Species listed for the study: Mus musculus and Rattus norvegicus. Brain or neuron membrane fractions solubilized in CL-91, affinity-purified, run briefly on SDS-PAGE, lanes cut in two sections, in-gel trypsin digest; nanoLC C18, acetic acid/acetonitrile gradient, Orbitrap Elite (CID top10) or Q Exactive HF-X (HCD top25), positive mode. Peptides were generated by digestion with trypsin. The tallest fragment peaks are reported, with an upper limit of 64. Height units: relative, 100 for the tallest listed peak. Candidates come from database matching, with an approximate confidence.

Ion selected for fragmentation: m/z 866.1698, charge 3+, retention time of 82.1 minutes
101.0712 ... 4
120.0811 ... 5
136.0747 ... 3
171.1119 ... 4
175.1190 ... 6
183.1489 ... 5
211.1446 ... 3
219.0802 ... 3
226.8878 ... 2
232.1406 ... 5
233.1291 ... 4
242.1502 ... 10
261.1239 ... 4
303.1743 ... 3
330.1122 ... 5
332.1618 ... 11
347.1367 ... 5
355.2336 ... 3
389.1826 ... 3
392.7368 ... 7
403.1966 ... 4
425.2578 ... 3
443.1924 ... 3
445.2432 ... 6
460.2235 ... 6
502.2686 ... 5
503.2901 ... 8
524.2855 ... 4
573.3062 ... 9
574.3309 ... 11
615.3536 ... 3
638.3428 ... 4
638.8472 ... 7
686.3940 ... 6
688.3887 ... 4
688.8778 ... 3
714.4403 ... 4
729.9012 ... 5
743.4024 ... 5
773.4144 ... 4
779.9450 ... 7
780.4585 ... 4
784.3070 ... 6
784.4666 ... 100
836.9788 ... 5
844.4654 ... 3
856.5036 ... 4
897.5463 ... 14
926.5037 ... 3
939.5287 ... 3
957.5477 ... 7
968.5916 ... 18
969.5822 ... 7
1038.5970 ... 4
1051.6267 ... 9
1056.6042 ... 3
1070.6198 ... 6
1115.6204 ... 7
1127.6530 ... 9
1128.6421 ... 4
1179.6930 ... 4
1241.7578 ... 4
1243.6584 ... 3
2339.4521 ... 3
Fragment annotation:
175.1190	y1
232.1406	y2
303.1743	y3
503.2901	y5
574.3309	y6
784.4666	y8
392.7368	y8²⁺
897.5463	y9
968.5916	y10
1115.6204	y11
1243.6584	y12
171.1119	b2
502.2686	b5
615.3536	b6
743.4024	b7
856.5036	b8
1056.6042	b10
1127.6530	b11
1051.6267	y11-CH4SO
926.5037	b9-NH3
1038.5970	b10-H2O
183.1489	int LP-CO
211.1446	int LP
219.0802	int M(ox)A
233.1291	int PY-CO
242.1502	int LQ
261.1239	int PY
332.1618	int APY
347.1367	int QM(ox)A
355.2336	int LQL
389.1826	int LQM(ox)
403.1966	int APYA
445.2432	int PYAL
460.2235	int LQM(ox)A
573.3062	int PYALQ
101.0712	imm. Q
136.0747	imm. Y
Possible peptides: {"VAPYALQLSLAILQM(ox)ALPLASLAGR": "99%"}
PTMs: oxidation on M15 | Formula: C119H202N30O32S | Theoretical neutral mass: 2595.4822 Da | Matched intensity: 72% | Cleavages seen: 17 of 24 | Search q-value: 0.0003 | Measured neutral mass: 2595.488 Da | Order taken from the database: V1-A2, P3-A5, S9-L10, P18-L19, S21-L22